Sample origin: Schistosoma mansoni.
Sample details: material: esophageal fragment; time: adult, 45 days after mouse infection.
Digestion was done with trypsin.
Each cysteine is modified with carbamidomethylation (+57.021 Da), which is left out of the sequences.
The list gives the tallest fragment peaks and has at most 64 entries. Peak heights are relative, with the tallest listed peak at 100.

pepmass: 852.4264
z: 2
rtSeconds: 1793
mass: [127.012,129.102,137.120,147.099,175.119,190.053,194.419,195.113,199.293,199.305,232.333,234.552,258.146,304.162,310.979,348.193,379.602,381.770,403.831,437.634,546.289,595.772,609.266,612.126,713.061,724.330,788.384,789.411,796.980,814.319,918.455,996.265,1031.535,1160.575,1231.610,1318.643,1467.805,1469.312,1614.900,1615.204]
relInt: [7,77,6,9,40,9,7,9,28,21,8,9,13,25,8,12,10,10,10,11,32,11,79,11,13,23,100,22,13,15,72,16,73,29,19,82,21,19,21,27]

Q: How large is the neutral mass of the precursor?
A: 1702.838 Da; that is (m/z − 1.00728) times 2.

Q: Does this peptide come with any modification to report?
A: No.

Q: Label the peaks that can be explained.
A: 175.119 -> y1 +R | 304.162 -> y2 +E | 546.289 -> y4 +LE | 789.411 -> y6 +KD | 918.455 -> y7 +E | 1031.535 -> y8 +I | 1160.575 -> y9 +E | 1231.610 -> y10 +A | 1318.643 -> y11 +S | 788.384 -> y13^2 +EQ | 258.146 -> b2 +KE

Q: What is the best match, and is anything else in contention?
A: KEQSAEIEKDLEER (prob. 99%)

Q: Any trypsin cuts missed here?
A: The sequence shows 2: after K1 and K9.

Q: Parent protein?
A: Tropomyosin-1 (A0A5K4FBW8), residues 175 to 188.

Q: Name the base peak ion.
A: m/z 788.384 represents y13^2, namely the last 13 residues (EQSAEIEKDLEER), charge 2+.

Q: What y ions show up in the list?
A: y1, y2, y4, y6, y7, y8, y9, y10, y11 and y13.